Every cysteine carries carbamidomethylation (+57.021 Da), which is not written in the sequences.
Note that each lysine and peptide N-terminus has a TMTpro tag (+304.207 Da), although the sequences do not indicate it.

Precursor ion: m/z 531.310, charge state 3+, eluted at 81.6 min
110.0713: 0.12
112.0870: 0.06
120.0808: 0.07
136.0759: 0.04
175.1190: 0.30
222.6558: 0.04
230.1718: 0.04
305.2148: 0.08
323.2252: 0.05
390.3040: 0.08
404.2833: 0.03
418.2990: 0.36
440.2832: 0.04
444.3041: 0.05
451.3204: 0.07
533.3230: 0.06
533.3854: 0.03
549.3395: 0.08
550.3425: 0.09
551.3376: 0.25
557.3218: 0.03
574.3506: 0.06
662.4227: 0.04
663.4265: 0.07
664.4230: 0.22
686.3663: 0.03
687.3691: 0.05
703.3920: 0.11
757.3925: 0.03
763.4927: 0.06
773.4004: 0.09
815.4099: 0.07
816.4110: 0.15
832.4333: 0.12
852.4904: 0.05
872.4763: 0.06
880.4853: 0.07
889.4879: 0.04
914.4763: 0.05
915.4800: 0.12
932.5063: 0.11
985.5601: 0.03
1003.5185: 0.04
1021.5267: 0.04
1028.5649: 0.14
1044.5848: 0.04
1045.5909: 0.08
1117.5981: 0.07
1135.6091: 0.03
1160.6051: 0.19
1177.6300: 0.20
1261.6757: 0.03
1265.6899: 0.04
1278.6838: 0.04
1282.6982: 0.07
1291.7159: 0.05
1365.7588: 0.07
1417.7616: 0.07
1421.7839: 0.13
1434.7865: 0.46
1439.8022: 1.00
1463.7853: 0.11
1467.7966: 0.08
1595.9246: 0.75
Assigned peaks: Imm-R-NH3 = 112.0870 | y1 = 175.1190 | y3^2+ = 222.6558 | cleaved tag = 305.2148 | a1 = 390.3040 | b1 = 418.2990 | y3 = 444.3041 | b2 = 549.3395 | b3 = 662.4227
Assignment: LMLVEEELRR (prob. 90%)
PTMs: only the fixed ones
Explained intensity: 15%
Cleavages seen: 5 of 9
From protein: Ras/Rap GTPase-activating protein SynGAP (Syngap1, Q9QUH6)
Position in protein: 1266-1275
Organism: Rattus norvegicus
Neutral mass: 1590.908 Da

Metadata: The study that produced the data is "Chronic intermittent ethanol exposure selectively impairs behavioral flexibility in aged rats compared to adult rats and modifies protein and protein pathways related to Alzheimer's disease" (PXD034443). Origin (species): Rattus norvegicus. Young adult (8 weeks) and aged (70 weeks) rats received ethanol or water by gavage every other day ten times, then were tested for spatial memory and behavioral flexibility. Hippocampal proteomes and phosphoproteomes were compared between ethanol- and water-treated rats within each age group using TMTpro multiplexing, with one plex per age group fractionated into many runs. Recorded for this sample: material: hippocampus; time: young adult (8 weeks old at start); tmt mix: ethanol gavage and water gavage rats; fraction: 3. Proteolysis: trypsin. Instrument used: Q Exactive HF.